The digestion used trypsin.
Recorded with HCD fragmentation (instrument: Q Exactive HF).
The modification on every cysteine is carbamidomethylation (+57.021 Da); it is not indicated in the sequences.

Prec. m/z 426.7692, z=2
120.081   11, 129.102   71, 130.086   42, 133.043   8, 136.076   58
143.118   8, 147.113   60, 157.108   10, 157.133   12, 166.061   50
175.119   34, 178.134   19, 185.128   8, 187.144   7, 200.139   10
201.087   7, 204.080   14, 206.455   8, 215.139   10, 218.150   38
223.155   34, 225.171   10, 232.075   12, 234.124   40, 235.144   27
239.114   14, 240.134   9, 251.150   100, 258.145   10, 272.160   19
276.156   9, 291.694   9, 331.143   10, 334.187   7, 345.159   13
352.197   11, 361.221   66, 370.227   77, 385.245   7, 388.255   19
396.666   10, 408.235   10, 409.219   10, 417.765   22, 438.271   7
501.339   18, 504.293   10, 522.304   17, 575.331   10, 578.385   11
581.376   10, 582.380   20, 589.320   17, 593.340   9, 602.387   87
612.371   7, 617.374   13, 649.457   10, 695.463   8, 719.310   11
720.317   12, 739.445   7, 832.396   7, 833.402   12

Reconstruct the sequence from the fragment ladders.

For precursor m/z 426.7692 and charge 2+: neutral mass 851.524 Da.

y series | from C-terminus | start H2O + H+ (19.018):
y1 147.113: +128.095 = K
y2 218.150: +71.037 = A
y4 388.255: +170.105 = possibly A + V, or G + L/I
y5 501.339: +113.084 = L/I
y6 602.387: +101.048 = T
y7 739.445: +137.058 = H
From the last y ion to the intact peptide (MH+): 113.09 = L/I

With a proton (1.007) as the starting point, the b ladder from the N-terminus reads:
b2 251.150: +250.143 = possibly H + L/I
b3 352.197: +101.047 = T
b5 522.304: +170.107 = possibly A + V, or G + L/I
Taking water and the last b ion from MH+ leaves 312.22 = possibly R + R

b 522.304 plus y 388.255 differs from the neutral mass plus two protons by 57.02 = G
b 522.304 plus y 218.150 differs from the neutral mass plus two protons by 113.08 = L/I

The spectrum matches LHTLGLAK, whose calculated mass is 851.523 Da. The masses do not tell L from I, so that choice is not read from the ladders.

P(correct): 99%
Identified fragments:
- y1-18, 129.10
- y1-17, 130.09
- y1, 147.11
- LA-28 internal, 157.13
- LA internal, 185.13
- TL-28 internal, 187.14
- y2-18, 200.14
- TL internal, 215.14
- y2, 218.15
- a2, 223.16
- HT internal, 239.11
- b2, 251.15
- TLG internal, 272.16
- b3-18, 334.19
- b3, 352.20
- y7-18(2+), 361.22
- y7(2+), 370.23
- TLGL internal, 385.25
- y4, 388.26
- HTLG internal, 409.22
- prec-18(2+), 417.77
- y5, 501.34
- b5-18, 504.29
- b5, 522.30
- y6, 602.39
- b6-18, 617.37
- y7, 739.45